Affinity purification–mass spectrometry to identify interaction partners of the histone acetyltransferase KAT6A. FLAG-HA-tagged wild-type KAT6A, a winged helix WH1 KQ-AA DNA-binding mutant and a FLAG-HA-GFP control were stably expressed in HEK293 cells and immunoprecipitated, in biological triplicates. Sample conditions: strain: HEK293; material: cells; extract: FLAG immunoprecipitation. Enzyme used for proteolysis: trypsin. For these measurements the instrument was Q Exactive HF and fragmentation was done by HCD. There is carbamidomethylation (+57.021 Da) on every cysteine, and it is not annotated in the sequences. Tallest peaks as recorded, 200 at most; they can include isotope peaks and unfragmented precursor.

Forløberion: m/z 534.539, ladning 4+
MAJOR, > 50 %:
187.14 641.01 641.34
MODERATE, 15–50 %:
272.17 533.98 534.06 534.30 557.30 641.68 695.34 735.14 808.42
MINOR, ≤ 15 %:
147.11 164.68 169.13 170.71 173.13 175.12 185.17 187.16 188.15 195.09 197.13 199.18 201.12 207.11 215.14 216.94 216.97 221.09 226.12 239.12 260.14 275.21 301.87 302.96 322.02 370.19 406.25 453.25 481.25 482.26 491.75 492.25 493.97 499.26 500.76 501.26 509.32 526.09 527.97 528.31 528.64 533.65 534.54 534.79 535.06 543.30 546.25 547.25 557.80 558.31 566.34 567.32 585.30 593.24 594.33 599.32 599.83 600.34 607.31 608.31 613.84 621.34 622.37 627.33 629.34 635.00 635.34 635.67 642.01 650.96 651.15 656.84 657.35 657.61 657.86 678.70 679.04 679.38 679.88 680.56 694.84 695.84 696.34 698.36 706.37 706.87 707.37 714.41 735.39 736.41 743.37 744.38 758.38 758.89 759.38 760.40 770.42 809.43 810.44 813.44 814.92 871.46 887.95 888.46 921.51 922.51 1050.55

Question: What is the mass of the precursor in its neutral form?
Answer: 2134.127 Da; that is (m/z − 1.00728) times 4.

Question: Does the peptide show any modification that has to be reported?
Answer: The answer is no.

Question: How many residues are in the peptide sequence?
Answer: The peptide has 19 residues.

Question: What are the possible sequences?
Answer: TLADRLEGTKELLSSDMKK
ID confidence: 0.99

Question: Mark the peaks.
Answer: y1 = 147.11, a2 = 187.14, a2 isotope = 188.15, b2-18 = 197.13, b2 = 215.14, y2 = 275.21, y3 = 406.25, precursor^4+ = 534.54, precursor^4+ isotope = 534.79, b10^2+ = 543.30, b5 = 557.30, y5 = 608.31, y17^3+ = 641.01, y17^3+ isotope = 641.34, y17^3+ 2nd isotope = 641.68, y17^3+ 3rd isotope = 642.01, y18^3+ = 678.70, y18^3+ isotope = 679.04, y6 = 695.34, y6 isotope = 696.34, y7 = 808.42, y7 isotope = 809.43, y7 2nd isotope = 810.44, y8 = 921.51, y8 isotope = 922.51, y9 = 1050.55

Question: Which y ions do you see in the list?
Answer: y1, y2, y3, y5, y6, y7, y8, y9, y17 and y18.